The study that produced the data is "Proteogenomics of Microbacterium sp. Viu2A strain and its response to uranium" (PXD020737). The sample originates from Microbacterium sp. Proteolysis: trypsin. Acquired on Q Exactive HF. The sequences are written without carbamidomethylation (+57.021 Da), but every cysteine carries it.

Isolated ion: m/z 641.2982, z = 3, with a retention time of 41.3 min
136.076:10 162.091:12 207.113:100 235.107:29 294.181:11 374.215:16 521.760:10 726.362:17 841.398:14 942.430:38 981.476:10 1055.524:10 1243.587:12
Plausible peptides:
  SFTGSQAGMITDSQHGAAR	90%
Intensity explained: 81% | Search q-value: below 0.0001 | Protein match: Aspartate kinase (NMQ05_13965, A0ACD4B3Z8) | Location: 94-112
Labelled peaks: 207.11 [a_2], 942.43 [y_9], 235.11 [b_2], 726.36 [y_7], 374.22 [y_4], 841.40 [y_8], 1243.59 [y_12], 1055.52 [y_10]